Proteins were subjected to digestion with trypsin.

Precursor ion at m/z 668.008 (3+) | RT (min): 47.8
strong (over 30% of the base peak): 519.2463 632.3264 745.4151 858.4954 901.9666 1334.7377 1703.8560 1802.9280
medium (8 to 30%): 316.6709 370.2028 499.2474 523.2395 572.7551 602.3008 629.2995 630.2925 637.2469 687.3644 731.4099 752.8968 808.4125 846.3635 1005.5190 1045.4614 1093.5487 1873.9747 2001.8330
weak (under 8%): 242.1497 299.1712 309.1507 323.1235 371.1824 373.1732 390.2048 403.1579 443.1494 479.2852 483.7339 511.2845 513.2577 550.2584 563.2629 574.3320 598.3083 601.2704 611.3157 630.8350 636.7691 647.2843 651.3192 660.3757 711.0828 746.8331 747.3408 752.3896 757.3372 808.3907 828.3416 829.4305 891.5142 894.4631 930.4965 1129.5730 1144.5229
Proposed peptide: (+57.02)-AAVAEMKDGDVILLENTR [moderate]
Measured neutral mass: 2001.002 Da
Identified fragments:
mz,ion
390.2048,y3
519.2463,y4
632.3264,y5
316.6709,y5 2+
745.4151,y6
858.4954,y7
479.2852,y8 2+
752.3896,y13 2+
1703.8560,y15
1802.9280,y16
901.9666,y16 2+
1873.9747,y17
299.1712,b3
370.2028,b4
499.2474,b5
630.2925,b6
1045.4614,b10
523.2395,b10 2+
1144.5229,b11
572.7551,b11 2+
629.2995,b12 2+
373.1732,y3-NH3
808.4125,y14-NH3 2+
371.1824,b7-NH3 2+
242.1497,int. AVA
752.8968,y13 2+ isotope